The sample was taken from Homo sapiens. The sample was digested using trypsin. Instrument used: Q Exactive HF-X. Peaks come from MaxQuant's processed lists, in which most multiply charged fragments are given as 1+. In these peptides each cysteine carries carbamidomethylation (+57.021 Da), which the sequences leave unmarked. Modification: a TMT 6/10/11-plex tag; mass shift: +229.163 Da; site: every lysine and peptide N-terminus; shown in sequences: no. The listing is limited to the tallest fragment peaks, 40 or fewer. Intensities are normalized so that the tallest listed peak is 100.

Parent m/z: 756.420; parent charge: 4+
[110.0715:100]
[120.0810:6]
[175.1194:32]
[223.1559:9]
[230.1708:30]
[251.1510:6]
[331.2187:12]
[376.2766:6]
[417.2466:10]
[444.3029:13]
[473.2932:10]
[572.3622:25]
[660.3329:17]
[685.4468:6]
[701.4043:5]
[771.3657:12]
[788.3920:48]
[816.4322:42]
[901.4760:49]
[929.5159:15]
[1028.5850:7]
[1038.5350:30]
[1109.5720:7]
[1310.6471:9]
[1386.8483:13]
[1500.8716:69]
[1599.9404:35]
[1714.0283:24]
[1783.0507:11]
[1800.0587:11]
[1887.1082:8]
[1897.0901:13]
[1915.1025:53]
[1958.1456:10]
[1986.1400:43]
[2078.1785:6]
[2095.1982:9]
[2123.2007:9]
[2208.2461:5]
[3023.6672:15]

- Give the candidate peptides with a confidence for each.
  TLQEDLVKDVLSNAHIQNELER
Estimated confidence: very high

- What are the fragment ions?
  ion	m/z
immonium H	110.0715
y1	175.1194
int. HI-28	223.1559
cleaved tag	230.1708
int. HI	251.1510
b1	331.2187
y3	417.2466
b2	444.3029
int. KD	473.2932
b3	572.3622
y5	660.3329
int. DLVK	685.4468
b4	701.4043
y6-17	771.3657
y6	788.3920
b5	816.4322
y7	901.4760
b6	929.5159
b7	1028.5850
y8	1038.5350
y9	1109.5720
y11	1310.6471
b9	1500.8716
b10	1599.9404
b12	1800.0587

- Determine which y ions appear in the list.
  y1, y3, y5, y6, y7, y8, y9 and y11.